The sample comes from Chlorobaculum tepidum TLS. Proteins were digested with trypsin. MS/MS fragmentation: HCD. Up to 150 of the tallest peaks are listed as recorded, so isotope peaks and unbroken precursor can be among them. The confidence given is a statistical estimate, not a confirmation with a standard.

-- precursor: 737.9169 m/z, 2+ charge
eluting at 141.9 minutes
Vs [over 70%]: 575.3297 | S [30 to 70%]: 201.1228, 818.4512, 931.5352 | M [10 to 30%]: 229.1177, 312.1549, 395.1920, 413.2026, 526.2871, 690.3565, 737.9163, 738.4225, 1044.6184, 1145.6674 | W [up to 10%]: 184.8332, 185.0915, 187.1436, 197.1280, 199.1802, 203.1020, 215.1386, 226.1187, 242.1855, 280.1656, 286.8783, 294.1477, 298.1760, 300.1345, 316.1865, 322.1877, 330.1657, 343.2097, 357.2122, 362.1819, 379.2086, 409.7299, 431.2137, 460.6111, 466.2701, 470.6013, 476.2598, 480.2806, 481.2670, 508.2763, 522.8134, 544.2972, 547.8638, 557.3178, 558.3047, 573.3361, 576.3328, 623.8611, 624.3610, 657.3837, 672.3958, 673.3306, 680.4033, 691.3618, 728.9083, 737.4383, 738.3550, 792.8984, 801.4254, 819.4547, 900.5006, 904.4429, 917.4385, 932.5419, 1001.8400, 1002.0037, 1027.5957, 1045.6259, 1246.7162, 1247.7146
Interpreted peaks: y5+ 575.33 | y7+ 818.45 | y8+ 931.54 | a2+ 201.12 | b4-H2O+ 413.20 | precursor++ 737.92 | y9+ 1044.62 | b2+ 229.12 | y6+ 690.36 | y10+ 1145.67 | b5-H2O+ 526.29 | b3-H2O+ 312.15 | precursor++ 13C 738.42 | y11++ 623.86 | y11+ 1246.72 | y5+ 13C 576.33 | int. ITT-H2O 298.18 | b3+ 330.17 | int. TT-H2O 185.09 | int. IT 215.14 | b4+ 431.21 | b5+ 544.30 | b8+ 900.50 | y7++ 409.73 | y10++ 573.34 | int. ITT 316.19 | y5-NH3+ 558.30 | int. IT-CO 187.14 | y8+ 13C 932.54 | y7+ 13C 819.45 | int. TT 203.10 | y11+ 13C 1247.71 | b6+ 657.38 | int. PV 197.13 | y12++ 680.40 | y9++ 522.81 | y9+ 13C 1045.63 | y3+ 379.21 | y8++ 466.27 | y3-NH3+ 362.18 | y11++ 13C 624.36 | y9-NH3+ 1027.60 | int. IK 242.19 | y6-NH3+ 673.33 | precursor-H2O++ 728.91 | y7-NH3+ 801.43 | int. IKD 357.21 | y6+ 13C 691.36 | y2+ 322.19
Peptide: DITTLIKDPVGFR
Match probability: 99%
Bonds covered: 10 of 12; Protein match: Adenine phosphoribosyltransferase (apt, Q8KFM9); Organism: Chlorobaculum tepidum; Neutral mass: 1473.819 Da